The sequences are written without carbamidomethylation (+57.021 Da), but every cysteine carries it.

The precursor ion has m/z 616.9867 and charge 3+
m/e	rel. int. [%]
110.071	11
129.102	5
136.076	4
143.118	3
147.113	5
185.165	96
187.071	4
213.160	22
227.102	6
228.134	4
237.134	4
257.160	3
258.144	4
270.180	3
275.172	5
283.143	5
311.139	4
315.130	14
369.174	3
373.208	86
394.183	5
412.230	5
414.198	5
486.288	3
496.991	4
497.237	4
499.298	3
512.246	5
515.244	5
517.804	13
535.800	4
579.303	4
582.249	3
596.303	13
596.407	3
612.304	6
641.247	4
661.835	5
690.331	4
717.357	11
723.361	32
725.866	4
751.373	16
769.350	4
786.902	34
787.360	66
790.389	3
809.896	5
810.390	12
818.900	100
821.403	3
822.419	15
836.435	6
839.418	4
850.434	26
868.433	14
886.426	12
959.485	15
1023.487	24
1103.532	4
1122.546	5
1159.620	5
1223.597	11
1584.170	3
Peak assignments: 147.113 y1, 275.172 y2, 412.230 y3, 787.360 y6, 394.183 y6++, 886.426 y7, 1023.487 y8, 512.246 y8++, 1122.546 y9, 1223.597 y10, 612.304 y10++, 661.835 y11++, 725.866 y12++, 790.389 y13++, 818.900 y14++, 868.433 y15++, 213.160 b2, 270.180 b3, 129.102 y1-H2O, 257.160 y2-H2O, 258.144 y2-NH3, 723.361 y6-CH4SO, 959.485 y8-CH4SO, 717.357 y12-NH3++, 786.902 y14-CH4SO++, 809.896 y14-H2O++, 810.390 y14-NH3++, 836.435 y15-CH4SO++, 185.165 a2, 187.071 int GE, 228.134 int QV, 237.134 int VH, 315.130 int GEQ, 414.198 int VGEQ, 110.071 H immonium
Top candidate: LVGEQVTVHVPM[Oxidation]MHQK - 55%; LVGEQVTVHVPMM[Oxidation]HQK - 45%
Protein match: Serpin A9 (SERPINA9, Q86WD7); Residues: 228-243; Precursor neutral mass: 1847.938 Da

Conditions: Taxon: Homo sapiens. Ions fragmented via HCD.